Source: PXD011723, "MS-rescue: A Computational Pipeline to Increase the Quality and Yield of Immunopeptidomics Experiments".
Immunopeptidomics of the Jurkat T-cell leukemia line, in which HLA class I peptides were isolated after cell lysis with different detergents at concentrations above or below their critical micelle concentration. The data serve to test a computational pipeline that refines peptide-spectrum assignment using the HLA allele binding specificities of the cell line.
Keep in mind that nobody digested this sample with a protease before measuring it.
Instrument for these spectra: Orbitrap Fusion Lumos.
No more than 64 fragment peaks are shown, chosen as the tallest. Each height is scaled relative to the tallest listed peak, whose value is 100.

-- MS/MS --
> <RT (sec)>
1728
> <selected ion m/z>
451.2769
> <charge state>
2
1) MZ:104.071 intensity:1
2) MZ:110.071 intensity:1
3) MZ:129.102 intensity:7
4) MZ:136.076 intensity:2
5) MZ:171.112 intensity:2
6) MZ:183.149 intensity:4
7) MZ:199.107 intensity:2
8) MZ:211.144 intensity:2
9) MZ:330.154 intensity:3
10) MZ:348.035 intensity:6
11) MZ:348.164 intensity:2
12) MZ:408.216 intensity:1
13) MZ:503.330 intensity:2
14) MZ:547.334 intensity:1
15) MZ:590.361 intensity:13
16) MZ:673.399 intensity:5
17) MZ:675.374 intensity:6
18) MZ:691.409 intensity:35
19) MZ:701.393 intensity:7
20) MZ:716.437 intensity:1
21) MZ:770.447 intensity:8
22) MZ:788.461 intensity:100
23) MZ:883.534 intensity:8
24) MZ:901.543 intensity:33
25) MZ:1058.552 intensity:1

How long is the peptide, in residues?
8 residues long.

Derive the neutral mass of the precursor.
Applying (m/z − 1.00728) × 2 yields 900.539 Da.

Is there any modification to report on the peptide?
No, there is none to report.

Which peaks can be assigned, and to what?
503.33 (y4), 590.36 (y5 +S), 691.41 (y6 +T), 788.46 (y7 +P), 211.14 (b2 +LP), 770.45 (b7), 673.40 (y6-H2O), 183.15 (a2), 901.54 (precursor), 171.11 (internal PT-CO), 199.11 (internal PT)

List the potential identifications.
LPTSKRSL - 98%

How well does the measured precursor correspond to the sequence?
0.0 ppm, based on a calculated m/z of 451.2769.